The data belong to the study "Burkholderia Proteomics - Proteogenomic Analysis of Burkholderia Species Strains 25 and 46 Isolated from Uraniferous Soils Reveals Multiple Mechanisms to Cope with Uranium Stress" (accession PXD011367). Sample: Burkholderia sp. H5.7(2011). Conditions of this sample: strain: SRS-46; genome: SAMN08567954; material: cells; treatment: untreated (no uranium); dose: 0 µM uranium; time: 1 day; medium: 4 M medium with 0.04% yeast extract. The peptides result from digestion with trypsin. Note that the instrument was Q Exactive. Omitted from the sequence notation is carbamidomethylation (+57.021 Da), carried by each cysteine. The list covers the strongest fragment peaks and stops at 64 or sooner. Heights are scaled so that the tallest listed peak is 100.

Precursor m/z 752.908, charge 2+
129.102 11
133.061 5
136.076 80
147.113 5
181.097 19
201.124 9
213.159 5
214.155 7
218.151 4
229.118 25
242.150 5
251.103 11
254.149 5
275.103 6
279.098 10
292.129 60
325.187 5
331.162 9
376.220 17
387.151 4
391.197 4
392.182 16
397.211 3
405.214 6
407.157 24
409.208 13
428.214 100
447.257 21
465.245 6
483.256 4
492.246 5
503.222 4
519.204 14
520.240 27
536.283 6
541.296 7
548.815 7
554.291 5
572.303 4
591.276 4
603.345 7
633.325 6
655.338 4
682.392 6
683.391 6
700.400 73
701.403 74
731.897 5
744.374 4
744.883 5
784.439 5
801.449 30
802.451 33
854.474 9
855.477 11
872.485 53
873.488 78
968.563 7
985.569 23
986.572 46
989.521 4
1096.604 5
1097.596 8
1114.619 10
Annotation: 147.113 (y1 +K); 218.151 (y2 +A); 376.220 (y4 +GT); 447.257 (y5 +A); 603.345 (y7 +GV); 700.400 (y8 +P); 801.449 (y9 +T); 872.485 (y10 +A); 985.569 (y11 +I); 229.118 (b2 +ID); 392.182 (b3 +Y); 520.240 (b4 +Q); 633.325 (b5 +I); 129.102 (y1-H2O); 682.392 (y8-H2O); 854.474 (y10-H2O); 1096.604 (y12-NH3); 201.124 (a2); 492.246 (a4); 254.149 (int. PGV); 325.187 (int. PGVA); 405.214 (int. YQI); 407.157 (int. DYQ); 483.256 (int. PGVAGT); 136.076 (Y immonium)
Leading candidate: IDYQIATPGVAGTAK, probability 99%
Mods: none | Molecular formula: C67H109N17O22 | Theoretical neutral mass: 1503.7933 Da | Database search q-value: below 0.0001 | Order taken from the database: I1-D2, G9-V10, G12-T13